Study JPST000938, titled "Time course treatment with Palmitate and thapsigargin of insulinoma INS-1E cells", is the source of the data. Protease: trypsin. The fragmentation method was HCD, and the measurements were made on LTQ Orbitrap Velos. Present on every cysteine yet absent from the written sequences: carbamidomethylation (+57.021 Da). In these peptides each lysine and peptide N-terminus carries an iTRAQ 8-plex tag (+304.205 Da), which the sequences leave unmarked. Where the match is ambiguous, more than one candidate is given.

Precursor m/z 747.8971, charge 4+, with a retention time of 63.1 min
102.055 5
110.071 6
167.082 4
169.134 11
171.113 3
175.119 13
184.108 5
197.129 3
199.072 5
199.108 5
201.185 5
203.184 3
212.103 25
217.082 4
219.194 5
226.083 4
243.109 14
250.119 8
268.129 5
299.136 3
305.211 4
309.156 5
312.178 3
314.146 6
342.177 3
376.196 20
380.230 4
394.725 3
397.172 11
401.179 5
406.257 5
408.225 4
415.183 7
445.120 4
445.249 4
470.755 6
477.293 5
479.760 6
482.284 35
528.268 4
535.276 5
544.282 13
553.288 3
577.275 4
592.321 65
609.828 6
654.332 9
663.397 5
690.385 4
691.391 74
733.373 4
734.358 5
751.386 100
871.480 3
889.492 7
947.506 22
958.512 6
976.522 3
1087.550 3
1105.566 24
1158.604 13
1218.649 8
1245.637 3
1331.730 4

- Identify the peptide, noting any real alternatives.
  TADVPTSELLVNQASPNPVPGDGLHR [0.99]

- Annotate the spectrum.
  {"y1": 175.119, "y2": 312.178, "y4": 482.284, "y6": 654.332, "y7": 751.386, "y7++": 376.196, "y9": 947.506, "y11": 1158.604, "y12": 1245.637, "y16+++": 553.288, "b1": 406.257, "b2": 477.293, "b3": 592.321, "b4": 691.391, "b6": 889.492, "b7": 976.522, "b8": 1105.566, "b9": 1218.649, "b10": 1331.730, "y7-H2O": 733.373, "b6-H2O": 871.480, "b7-H2O": 958.512, "b8-H2O": 1087.550, "a4": 663.397, "VP-CO internal": 169.134, "GL internal": 171.113, "PN-CO internal": 184.108, "VP internal": 197.129, "SE-H2O internal": 199.072, "PT internal": 199.108, "PN internal": 212.103, "SE internal": 217.082, "NQ internal": 243.109, "SPN internal": 299.136, "PNP internal": 309.156, "NQA internal": 314.146, "VNQ internal": 342.177, "NQAS internal": 401.179, "PNPV internal": 408.225, "PTSE internal": 415.183, "PTSEL internal": 528.268, "PGDGLH internal": 577.275, "imm E": 102.055, "imm H": 110.071, "whole tag": 305.211}

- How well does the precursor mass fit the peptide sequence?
  Calculation gives m/z 747.8978, hence an error of -0.9 ppm.